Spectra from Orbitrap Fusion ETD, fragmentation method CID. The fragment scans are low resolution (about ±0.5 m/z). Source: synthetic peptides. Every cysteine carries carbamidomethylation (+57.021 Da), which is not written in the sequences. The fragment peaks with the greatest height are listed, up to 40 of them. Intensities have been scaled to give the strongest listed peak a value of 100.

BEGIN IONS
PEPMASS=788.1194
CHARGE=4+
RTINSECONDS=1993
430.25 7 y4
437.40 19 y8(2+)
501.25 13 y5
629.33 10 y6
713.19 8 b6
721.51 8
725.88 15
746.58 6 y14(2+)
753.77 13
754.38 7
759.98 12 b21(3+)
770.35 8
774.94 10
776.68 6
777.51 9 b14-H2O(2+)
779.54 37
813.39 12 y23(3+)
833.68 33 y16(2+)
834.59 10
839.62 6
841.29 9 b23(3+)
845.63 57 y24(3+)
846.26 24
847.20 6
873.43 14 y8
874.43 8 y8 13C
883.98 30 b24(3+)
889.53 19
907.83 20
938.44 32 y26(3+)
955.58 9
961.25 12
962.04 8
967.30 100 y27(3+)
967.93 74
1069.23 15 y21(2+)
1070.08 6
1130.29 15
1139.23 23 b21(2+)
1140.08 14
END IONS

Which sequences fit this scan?
SYSFMPHYPSSSLSSGHVHSTPFQAGTPR - 99%

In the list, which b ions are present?
b6, b21, b23 and b24.

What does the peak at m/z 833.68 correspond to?
The ion y16(2+) accounts for m/z 833.68: the last 16 residues (SSGHVHSTPFQAGTPR), charge 2+.